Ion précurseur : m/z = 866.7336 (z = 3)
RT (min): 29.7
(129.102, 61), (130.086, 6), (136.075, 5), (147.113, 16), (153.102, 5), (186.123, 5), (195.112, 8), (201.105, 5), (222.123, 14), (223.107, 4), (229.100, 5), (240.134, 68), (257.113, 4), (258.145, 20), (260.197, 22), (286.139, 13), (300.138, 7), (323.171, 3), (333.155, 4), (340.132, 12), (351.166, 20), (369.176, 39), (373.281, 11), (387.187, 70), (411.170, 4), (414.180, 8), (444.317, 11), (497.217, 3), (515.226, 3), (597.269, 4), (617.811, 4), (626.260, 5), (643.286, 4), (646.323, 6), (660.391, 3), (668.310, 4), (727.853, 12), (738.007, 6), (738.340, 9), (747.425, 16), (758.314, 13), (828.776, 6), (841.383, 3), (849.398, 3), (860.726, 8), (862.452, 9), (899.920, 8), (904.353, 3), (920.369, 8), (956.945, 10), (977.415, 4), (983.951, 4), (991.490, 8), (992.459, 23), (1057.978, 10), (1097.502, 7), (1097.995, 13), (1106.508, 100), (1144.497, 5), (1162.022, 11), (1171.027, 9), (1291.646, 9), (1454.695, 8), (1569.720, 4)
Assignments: y1-H2O (129.102), y1-NH3 (130.086), imm Y (136.075), y1 (147.113), int GK (186.123), int PM-CO (201.105), int PM (229.100), b2-H2O (240.134), b2 (258.145), y2 (260.197), int PMA (300.138), b3-H2O (369.176), y3 (373.281), b3 (387.187), int PMAN (414.180), y4 (444.317), int PMANT (515.226), b5-H2O (597.269), y11++ (617.811), int PMANTQ (643.286), y12++ (646.323), y6 (660.391), b6-H2O (668.310), y13++ (727.853), y20+++ (738.007), y20+++ iso1 (738.340), y7 (747.425), y15++ (849.398), parent-H2O+++ (860.726), y8 (862.452), y16++ (899.920), y17++ (956.945), y18-NH3++ (983.951), y9 (991.490), y18++ (992.459), y19++ (1057.978), y20-H2O++ (1097.502), y20-NH3++ (1097.995), b10 (1144.497), y21-H2O++ (1162.022), y21++ (1171.027), y12 (1291.646), y13 (1454.695), y14 (1569.720)
Plausible peptides: {"EKEPMANTQDYGKDEDSSEALLK": "99%"}
Formula: C108H172N28O44S
Calculated monoisotopic mass: 2597.1803 Da
Precursor error: -0.5 ppm
Intensity explained: 71%
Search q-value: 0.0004
Precursor neutral mass: 2597.179 Da
Order not fixed by the main ion series: E1-K2, K13-D14, S18-E19

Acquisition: Peptides were produced with trypsin as the protease. Spectra were acquired on Orbitrap Fusion.